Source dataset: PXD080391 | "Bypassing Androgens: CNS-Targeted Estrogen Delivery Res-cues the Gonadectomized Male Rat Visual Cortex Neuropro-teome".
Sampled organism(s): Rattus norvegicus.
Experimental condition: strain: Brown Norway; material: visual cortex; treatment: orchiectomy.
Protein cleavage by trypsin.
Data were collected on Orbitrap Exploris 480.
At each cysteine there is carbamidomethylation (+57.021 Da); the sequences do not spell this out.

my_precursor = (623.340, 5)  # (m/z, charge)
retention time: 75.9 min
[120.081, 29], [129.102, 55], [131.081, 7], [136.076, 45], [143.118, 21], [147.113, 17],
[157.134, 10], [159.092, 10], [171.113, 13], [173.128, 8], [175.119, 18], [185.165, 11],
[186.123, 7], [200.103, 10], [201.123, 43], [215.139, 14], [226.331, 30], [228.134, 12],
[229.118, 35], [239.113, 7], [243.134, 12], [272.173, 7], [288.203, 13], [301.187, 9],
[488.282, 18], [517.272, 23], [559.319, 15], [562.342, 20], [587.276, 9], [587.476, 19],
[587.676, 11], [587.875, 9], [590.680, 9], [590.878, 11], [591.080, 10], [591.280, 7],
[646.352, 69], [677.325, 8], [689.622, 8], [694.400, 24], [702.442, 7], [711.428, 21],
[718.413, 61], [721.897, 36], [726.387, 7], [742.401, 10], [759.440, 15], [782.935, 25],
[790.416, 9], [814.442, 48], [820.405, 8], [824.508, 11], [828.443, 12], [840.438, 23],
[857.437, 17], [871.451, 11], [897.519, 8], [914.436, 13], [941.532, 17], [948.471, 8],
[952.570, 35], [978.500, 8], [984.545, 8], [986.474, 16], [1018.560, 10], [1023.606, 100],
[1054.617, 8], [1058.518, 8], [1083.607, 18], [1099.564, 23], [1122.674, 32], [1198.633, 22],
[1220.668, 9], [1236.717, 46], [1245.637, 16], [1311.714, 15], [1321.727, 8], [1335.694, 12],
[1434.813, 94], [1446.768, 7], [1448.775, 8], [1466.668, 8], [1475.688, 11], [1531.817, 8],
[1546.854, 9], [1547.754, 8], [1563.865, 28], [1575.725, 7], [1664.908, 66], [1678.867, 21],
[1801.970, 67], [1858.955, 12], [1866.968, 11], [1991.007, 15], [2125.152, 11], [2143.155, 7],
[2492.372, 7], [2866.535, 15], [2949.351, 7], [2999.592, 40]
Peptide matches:
1. LDLERETIELVHTEPTNVAQLPSRVPR 98%
Formula: C135H226N40O44; Calculated monoisotopic mass: 3111.6677 Da; Explained intensity: 47%; Bond coverage: 19 of 26; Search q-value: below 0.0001; Precursor neutral mass: 3111.664 Da
Marked peaks: 175.119 is y1, 272.173 is y2, 186.123 is y3^2, 711.428 is y6, 824.508 is y7, 952.570 is y8, 1023.606 is y9, 1122.674 is y10, 1236.717 is y11, 1434.813 is y13, 1563.865 is y14, 1664.908 is y15, 1801.970 is y16, 2143.155 is y19, 1321.727 is y23^2, 2999.592 is y26, 229.118 is b2, 857.437 is b7, 1099.564 is b9, 1311.714 is b11, 1448.775 is b12, 1678.867 is b14, 1991.007 is b17, 694.400 is y6-17, 2125.152 is y19-18, 2866.535 is y25-18, 1531.817 is b13-18, 1858.955 is b16-18, 201.123 is a2, 143.118 is internal-VA-28, 171.113 is internal-VA, 200.103 is internal-AQ, 215.139 is internal-TI, 239.113 is internal-HT, 243.134 is internal-LE